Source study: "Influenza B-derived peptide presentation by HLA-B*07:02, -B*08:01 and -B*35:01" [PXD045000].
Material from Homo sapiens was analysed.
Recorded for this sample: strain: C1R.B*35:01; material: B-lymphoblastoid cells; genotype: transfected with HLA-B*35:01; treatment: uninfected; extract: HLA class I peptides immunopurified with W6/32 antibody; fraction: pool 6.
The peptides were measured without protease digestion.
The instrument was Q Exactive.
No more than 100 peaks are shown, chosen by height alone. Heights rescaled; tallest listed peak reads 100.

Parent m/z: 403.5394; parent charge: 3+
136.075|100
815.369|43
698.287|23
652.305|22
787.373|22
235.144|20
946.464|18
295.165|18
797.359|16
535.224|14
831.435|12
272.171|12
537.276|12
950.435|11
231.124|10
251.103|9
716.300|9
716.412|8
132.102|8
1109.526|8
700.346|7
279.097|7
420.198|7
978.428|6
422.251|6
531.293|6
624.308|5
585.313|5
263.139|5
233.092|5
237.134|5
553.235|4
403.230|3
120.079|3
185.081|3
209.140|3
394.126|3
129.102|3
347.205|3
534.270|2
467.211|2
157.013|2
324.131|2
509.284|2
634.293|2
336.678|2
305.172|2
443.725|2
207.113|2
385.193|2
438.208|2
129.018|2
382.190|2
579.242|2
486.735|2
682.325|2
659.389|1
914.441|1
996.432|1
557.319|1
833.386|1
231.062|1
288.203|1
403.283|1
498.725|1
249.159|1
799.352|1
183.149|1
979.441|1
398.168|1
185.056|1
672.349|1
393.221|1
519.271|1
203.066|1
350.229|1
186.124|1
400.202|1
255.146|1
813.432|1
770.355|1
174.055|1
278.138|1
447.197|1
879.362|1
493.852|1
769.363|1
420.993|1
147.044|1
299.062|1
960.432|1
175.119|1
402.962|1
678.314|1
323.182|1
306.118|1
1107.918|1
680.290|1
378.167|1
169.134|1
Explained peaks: y1 at 132.102; y2 at 295.165; y4 at 531.293; y5 at 659.389; y6 at 716.412; y7 at 831.435; y8 at 946.464; y9 at 1109.526; b2 at 263.139; b3 at 378.167; b6 at 678.314; b7 at 815.369; b8 at 914.441; y7-H2O at 813.432; b7-H2O at 797.359; a2 at 235.144; a7 at 787.373; internal GK at 186.124; internal DD-CO at 203.066; internal HV-CO at 209.140; internal DD at 231.062; internal HV at 237.134; internal YD-CO at 251.103; internal YD at 279.097; internal GKH at 323.182; internal YDD at 394.126; internal GKHV at 422.251; internal DGKH at 438.208; immonium Y at 136.075
Sequences that fit:
  VYDDGKHVYL, 0.99
Chemical formula: C56H81N13O17
Intensity explained: 58%
Backbone bonds with an ion: 9 of 9
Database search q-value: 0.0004
From protein: Ribosomal protein S6 kinase alpha-1 (RPS6KA1, Q15418)
Position in protein: 478-487
Protein's organism: Homo sapiens